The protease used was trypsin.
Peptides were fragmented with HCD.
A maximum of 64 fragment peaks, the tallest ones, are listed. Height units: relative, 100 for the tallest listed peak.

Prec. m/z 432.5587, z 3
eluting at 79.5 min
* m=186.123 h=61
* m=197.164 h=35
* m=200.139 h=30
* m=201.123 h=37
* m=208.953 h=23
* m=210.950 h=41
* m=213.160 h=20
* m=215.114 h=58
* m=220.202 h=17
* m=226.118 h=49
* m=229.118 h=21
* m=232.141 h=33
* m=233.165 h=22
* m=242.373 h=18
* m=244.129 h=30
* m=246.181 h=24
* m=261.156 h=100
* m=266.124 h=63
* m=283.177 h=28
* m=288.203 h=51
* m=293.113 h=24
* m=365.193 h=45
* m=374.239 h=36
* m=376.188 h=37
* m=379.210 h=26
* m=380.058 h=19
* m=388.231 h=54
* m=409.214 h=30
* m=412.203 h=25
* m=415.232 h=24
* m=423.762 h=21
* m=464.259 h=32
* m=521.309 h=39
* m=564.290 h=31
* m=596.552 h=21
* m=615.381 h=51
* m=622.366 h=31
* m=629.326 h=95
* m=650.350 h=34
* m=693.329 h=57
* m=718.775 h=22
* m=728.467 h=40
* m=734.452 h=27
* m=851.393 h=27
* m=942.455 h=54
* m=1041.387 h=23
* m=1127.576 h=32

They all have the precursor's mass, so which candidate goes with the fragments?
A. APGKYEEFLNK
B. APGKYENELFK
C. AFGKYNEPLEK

Which one? A, APGKYEEFLNK.

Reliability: 0.99
What each peak is:
226.118  b3+
244.129  y2-NH3+
261.156  y2+
283.177  PGK internal
374.239  y3+
521.309  y4+
564.290  y9++
650.350  y5+
942.455  y7+
1127.576  y9+